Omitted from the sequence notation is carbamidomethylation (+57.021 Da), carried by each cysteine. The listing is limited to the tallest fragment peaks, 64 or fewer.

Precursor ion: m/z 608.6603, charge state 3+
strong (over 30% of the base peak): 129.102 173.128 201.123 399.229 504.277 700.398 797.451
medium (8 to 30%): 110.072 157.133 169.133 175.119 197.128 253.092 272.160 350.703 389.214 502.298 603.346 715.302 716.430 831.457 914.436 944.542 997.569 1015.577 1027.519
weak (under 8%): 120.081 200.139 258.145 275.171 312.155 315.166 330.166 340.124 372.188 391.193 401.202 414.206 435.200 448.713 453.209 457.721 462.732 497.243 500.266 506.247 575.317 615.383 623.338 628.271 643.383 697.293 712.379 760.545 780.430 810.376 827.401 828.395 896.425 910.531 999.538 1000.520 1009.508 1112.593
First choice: AKDFIHDSLPPVLTDR
Confidence: 98%
PTMs: none | Chemical formula: C82H130N22O25 | Calculated monoisotopic mass: 1822.9577 Da | Precursor error: +0.7 ppm | Share of listed intensity explained: 70% | Bond coverage: 12 of 15 | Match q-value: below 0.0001 | Taxon: Homo sapiens | Residues the ladder does not order: A1-K2, F4-I5, T14-D15
Fragment matches: 175.12 is y1, 391.19 is y3, 504.28 is y4, 603.35 is y5, 700.40 is y6, 350.70 is y6++, 797.45 is y7, 399.23 is y7++, 910.53 is y8, 997.57 is y9, 1112.59 is y10, 200.14 is b2, 315.17 is b3, 575.32 is b5, 712.38 is b6, 827.40 is b7, 414.21 is b7++, 914.44 is b8, 457.72 is b8++, 1027.52 is b9, 780.43 is y7-NH3, 810.38 is b7-NH3, 896.43 is b8-H2O, 448.71 is b8-H2O++, 1009.51 is b9-H2O, 169.13 is int. PV-CO, 173.13 is int. SL-CO, 197.13 is int. PV, 201.12 is int. SL, 253.09 is int. HD, 312.16 is int. LTD-H2O, 330.17 is int. LTD, 340.12 is int. HDS, 453.21 is int. IHDS, 623.34 is int. PPVLTD, 110.07 is immonium H, 120.08 is immonium F

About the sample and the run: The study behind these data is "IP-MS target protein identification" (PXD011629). Recorded for this sample: material: SDS-PAGE gel band of immunoprecipitate; treatment: immunoprecipitation with monoclonal antibody; extract: antibody pull-down, in-gel digest. The enzyme used for digestion was trypsin. Acquired with HCD fragmentation.